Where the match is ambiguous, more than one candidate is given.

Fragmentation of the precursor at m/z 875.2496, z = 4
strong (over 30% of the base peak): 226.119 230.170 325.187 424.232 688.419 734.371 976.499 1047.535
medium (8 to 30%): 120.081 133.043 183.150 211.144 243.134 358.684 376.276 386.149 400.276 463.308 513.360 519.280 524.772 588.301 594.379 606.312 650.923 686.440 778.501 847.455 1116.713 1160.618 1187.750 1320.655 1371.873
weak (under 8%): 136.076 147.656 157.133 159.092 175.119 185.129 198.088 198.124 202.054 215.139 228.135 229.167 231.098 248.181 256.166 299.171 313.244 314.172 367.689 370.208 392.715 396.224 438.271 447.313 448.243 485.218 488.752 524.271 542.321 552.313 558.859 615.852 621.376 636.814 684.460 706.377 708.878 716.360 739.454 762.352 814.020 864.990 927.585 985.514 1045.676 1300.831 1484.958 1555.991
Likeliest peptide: (tmt)-MSASQLEALC(cam)PQVINAALALAAK(tmt)PQSK(tmt) - firm
Modifications: a TMT 6/10/11-plex tag on the N-terminus, carbamidomethylation on C10, a TMT 6/10/11-plex tag on K23 and a TMT 6/10/11-plex tag on K27 | Error: -0.7 ppm | Explained intensity: 78% | Bond coverage: 21 of 26 | Protein: Catenin alpha-1 (Ctnna1, P26231) | Observed mass: 3496.969 Da
Labelled peaks: 133.043 (immonium C(cam)); 157.133 (internal-AL-CO); 185.129 (internal-AL); 198.124 (internal-PQ-CO); 215.139 (internal-LE-CO); 226.119 (internal-PQ); 228.135 (internal-QV); 230.170 (intact tag); 243.134 (internal-LE); 256.166 (internal-AAL); 299.171 (internal-INA); 314.172 (internal-LEA); 325.187 (internal-PQV); 370.208 (internal-INAA); 376.276 (y1); 386.149 (internal-C(cam)PQ); 438.271 (internal-PQVI); 448.243 (b2); 463.308 (y2); 485.218 (internal-C(cam)PQV); 519.280 (b3); 552.313 (internal-PQVIN); 558.859 (y6^2); 588.301 (b4-H2O); 594.379 (y7^2); 606.312 (b4); 650.923 (y8^2); 686.440 (y9^2); 688.419 (y4); 706.377 (a5); 716.360 (b5-H2O); 734.371 (b5); 778.501 (y11^2); 814.020 (y12^2); 847.455 (b6); 927.585 (y14^2); 976.499 (b7); 1045.676 (y5); 1047.535 (b8); 1116.713 (y6); 1160.618 (b9); 1187.750 (y7); 1300.831 (y8); 1320.655 (b10); 1371.873 (y9); 1484.958 (y10); 1555.991 (y11)

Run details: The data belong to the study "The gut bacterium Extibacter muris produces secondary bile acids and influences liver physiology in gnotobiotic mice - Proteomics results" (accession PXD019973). The material is from Mus musculus. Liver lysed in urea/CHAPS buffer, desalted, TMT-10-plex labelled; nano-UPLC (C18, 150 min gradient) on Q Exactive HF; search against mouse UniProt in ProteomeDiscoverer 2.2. The peptides come from proteins digested with trypsin. Instrument | Q Exactive HF.